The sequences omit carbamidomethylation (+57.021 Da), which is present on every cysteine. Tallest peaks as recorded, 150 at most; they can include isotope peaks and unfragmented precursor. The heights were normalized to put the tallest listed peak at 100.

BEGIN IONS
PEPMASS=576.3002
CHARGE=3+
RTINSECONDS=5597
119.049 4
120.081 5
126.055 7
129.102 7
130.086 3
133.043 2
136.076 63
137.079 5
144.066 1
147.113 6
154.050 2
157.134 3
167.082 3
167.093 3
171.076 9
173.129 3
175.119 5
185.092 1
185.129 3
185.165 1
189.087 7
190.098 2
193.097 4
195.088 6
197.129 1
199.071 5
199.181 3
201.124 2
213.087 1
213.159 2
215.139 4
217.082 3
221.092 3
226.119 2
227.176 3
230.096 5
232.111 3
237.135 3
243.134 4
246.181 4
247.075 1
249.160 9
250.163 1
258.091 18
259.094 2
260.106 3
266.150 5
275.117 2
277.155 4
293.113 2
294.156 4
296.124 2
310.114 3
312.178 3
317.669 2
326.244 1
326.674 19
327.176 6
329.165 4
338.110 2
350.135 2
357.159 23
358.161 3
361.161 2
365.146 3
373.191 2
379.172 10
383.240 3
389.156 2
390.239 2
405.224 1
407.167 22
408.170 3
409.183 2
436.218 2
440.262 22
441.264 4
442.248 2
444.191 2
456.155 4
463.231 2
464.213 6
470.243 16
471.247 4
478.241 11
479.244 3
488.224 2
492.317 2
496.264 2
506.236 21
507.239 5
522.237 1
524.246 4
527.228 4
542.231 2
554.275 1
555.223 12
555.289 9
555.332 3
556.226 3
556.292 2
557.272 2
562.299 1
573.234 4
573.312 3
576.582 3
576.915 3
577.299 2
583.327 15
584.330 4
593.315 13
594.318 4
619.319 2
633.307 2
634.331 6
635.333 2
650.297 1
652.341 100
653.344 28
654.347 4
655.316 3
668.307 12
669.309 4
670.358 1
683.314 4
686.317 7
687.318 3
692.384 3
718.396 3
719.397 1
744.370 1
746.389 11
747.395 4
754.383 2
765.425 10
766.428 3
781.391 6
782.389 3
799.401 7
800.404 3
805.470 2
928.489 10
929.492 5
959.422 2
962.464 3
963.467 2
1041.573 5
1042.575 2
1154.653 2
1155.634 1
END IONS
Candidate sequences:
  ESPCVLLYIPDGHVK - 99%
Error: +1.6 ppm
Explained intensity: 75%
Protein match: Bifunctional glutamate/proline--tRNA ligase (eprs1, A0A8C4NRT5)
Taxon: Dicentrarchus labrax
Neutral mass: 1725.879 Da
Assignments: 652.341 is y6, 136.076 is imm. Y, 653.344 is y6 isotope, 357.159 is int(PCV), 440.262 is y4, 407.167 is int(PDGH), 506.236 is int(PDGHV), 326.674 is y6++, 258.091 is int(PC), 470.243 is int(PCVL), 583.327 is int(PCVLL), 668.307 is b6-H2O, 555.223 is b5-H2O, 746.389 is int(PCVLLY), 928.489 is y8, 765.425 is y7, 249.160 is int(LY-CO), 555.289 is y5, 799.401 is b7, 129.102 is y1-H2O, 686.317 is b6, 189.087 is a2, 327.176 is y6++ isotope, 781.391 is b7-H2O, 147.113 is y1, 195.088 is int(GH), 634.331 is y6-H2O, 199.071 is b2-H2O, 137.079 is imm. Y isotope, 230.096 is int(PC-CO), 929.492 is y8 isotope, 1041.573 is y9, 507.239 is int(PDGHV) isotope, 277.155 is int(LY), 294.156 is int(GHV), 747.395 is int(PCVLLY) isotope, 584.330 is int(PCVLL) isotope, 573.234 is b5, 654.347 is y6 2nd isotope, 669.309 is b6-H2O isotope, 441.264 is y4 isotope, 246.181 is y2, 456.155 is b4-H2O, 471.247 is int(PCVL) isotope, 782.389 is b7-H2O isotope, 408.170 is int(PDGH) isotope, 358.161 is int(PCV) isotope, 310.114 is int(DGH), 556.226 is b5-H2O isotope, 766.428 is y7 isotope, 260.106 is int(CV), 962.464 is b8, 199.181 is int(LL-CO), 227.176 is int(LL), 800.404 is b7 isotope, 217.082 is b2, 237.135 is int(HV), 130.086 is y1-NH3, 383.240 is y3, 167.093 is int(GH-CO), 687.318 is b6 isotope, 232.111 is int(CV-CO), 167.082 is int(SP-H2O), 1154.653 is y10, 390.239 is int(LLY), 556.292 is y5 isotope, 213.159 is int(VL), 1042.575 is y9 isotope, 259.094 is int(PC) isotope, 317.669 is y6-H2O++, 133.043 is imm. C(cam), 444.191 is int(SPCV), 373.191 is int(CVL), 635.333 is y6-H2O isotope, 409.183 is int(DGHV), 296.124 is b3-H2O, 963.467 is b8 isotope, 326.244 is int(VLL), 213.087 is int(PD), 185.165 is int(VL-CO), 250.163 is int(LY-CO) isotope, 185.092 is int(SP)

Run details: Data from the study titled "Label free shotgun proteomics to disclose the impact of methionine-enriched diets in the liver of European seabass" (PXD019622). Organism of origin: Dicentrarchus labrax. Conditions of this sample: material: liver; time: 85 days of feeding. enzyme=trypsin. Tandem mass spectra were obtained on Q Exactive.